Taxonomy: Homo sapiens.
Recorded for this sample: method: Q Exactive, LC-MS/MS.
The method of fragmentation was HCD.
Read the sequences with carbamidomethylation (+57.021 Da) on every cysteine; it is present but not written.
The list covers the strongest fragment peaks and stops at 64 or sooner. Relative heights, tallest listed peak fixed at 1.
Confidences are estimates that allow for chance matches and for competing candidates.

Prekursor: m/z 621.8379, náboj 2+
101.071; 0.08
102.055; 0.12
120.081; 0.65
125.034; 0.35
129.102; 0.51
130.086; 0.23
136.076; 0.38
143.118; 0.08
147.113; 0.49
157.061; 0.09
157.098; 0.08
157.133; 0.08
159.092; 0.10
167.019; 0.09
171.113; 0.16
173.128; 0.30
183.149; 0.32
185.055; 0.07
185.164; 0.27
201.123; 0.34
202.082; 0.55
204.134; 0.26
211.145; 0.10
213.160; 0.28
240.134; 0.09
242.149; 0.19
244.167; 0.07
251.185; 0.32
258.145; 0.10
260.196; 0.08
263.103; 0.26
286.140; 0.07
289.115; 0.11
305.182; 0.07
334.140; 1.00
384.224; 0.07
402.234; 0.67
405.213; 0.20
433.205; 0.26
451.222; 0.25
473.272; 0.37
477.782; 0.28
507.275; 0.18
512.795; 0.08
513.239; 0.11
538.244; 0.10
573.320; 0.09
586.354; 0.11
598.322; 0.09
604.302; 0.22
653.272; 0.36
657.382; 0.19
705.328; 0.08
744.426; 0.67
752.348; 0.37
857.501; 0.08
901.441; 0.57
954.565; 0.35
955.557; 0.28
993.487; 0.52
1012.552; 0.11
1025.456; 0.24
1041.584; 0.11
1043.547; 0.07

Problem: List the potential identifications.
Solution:
- SNSPISALAPTGK | 99%

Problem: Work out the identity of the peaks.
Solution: 129.102: y(1)-18 | 130.086: y(1)-17 | 147.113: y(1) | 185.055: b(2)-17 | 202.082: b(2) | 204.134: y(2) | 289.115: b(3) | 305.182: y(3) | 384.224: y(4)-18 | 402.234: y(4) | 473.272: y(5) | 477.782: y(10)^2 | 512.795: y(11)-17^2 | 586.354: y(6) | 657.382: y(7) | 744.426: y(8) | 857.501: y(9) | 954.565: y(10) | 1041.584: y(11)

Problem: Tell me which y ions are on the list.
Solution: y1, y2, y3, y4, y5, y6, y7, y8, y9, y10 and y11.